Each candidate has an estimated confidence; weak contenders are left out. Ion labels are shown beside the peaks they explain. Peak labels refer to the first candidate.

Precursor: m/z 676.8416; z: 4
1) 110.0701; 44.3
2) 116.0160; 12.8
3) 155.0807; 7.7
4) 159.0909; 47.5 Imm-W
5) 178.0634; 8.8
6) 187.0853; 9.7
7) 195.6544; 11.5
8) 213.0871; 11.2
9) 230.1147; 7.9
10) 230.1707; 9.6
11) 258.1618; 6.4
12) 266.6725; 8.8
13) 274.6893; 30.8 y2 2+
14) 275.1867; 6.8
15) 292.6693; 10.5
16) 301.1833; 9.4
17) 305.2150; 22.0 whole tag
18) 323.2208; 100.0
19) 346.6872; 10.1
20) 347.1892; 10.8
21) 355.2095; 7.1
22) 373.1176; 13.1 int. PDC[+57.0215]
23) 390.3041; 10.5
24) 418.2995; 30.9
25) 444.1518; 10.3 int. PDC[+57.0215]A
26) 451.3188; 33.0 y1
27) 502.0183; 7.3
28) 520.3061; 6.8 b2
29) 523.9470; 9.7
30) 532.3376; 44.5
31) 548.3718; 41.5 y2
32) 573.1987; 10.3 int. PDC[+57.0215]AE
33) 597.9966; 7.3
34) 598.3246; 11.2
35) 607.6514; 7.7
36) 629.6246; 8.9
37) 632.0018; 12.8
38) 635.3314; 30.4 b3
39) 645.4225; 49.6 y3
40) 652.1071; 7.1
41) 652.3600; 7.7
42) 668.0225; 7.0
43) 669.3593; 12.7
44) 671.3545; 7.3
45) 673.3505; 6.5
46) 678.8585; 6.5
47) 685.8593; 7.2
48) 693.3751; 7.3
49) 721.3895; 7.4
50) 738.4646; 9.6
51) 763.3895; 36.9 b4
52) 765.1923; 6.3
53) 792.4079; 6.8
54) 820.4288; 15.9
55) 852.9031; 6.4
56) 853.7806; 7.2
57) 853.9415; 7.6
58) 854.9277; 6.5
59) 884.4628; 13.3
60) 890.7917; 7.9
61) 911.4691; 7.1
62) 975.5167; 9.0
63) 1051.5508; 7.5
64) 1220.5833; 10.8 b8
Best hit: [+304.2071]-SQDQWDGVGPLPDC[+57.0215]AEPPK[+304.2071], 90%
Explained intensity: 35%; Cleavages seen: 7 of 18; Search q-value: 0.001; Protein: Catenin delta-2 (CTNND2, Q9UQB3); Position in protein: 818-836; Residues the ladder does not order: S1-Q2, W5-V8, G9-E16

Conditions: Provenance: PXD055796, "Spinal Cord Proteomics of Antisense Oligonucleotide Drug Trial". The sample originates from Homo sapiens. Experimental condition: run type: fraction series; material: spinal cord tissue; extract: high-pH reversed-phase peptide fraction; fraction: 55. The enzyme used for digestion was trypsin. The measurements used Orbitrap Astral as the mass spectrometer and HCD for fragmentation.